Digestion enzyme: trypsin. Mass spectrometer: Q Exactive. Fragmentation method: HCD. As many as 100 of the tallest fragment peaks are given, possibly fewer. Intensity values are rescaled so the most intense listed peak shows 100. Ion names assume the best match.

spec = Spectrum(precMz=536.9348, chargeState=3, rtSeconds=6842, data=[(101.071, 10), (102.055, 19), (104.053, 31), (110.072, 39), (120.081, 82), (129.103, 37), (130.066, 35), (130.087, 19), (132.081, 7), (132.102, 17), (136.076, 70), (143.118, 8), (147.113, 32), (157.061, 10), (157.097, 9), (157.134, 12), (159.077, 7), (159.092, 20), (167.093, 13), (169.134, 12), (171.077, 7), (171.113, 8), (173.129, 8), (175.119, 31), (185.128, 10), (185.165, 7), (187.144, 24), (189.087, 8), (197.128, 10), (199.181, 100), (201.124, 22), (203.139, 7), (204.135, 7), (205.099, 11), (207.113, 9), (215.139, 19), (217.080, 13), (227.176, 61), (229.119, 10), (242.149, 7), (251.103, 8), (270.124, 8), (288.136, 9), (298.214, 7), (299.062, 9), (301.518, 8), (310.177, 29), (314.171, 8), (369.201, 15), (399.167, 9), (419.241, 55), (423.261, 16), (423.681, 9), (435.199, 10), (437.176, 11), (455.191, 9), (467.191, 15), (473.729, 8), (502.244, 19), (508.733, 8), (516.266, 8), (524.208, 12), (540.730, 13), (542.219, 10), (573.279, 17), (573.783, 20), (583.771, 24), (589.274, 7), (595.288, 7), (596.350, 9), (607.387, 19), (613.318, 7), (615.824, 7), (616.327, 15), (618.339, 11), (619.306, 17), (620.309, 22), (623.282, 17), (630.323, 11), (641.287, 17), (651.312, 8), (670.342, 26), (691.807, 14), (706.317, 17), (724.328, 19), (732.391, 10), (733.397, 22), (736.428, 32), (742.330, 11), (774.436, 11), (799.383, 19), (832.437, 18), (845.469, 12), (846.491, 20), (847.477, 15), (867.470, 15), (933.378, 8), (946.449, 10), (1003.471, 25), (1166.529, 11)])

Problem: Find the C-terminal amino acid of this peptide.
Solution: Arginine, written R.

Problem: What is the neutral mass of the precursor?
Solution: Neutral mass: 1607.783 Da; formula: (m/z − 1.00728) × 3.

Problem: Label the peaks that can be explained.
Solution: 175.119 -> y1 +R; 419.241 -> y3 +PF; 613.318 -> y4 +H(cam); 670.342 -> y5 +G; 799.383 -> y6 +E; 946.449 -> y7 +F; 473.729 -> y7(2+); 1003.471 -> y8 +G; 502.244 -> y8(2+); 1166.529 -> y9 +Y; 583.771 -> y9(2+); 641.287 -> y10(2+) +D; 691.807 -> y11(2+) +T; 227.176 -> b2 +IL; 199.181 -> a2; 102.055 -> immonium E; 110.072 -> immonium H; 120.081 -> immonium F; 136.076 -> immonium Y

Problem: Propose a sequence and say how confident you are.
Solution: ILTDYGFEGH(cam)PFR, 90%
Probable co-eluting peptide: ESHTSVTMEALLYK, charge 3, m/z 536.94; its peaks: 147.113 -> y1; 217.080 -> b2; 310.177 -> y2; 423.261 -> y3; 455.191 -> b4; 542.219 -> b5; 736.428 -> y6; 742.330 -> b7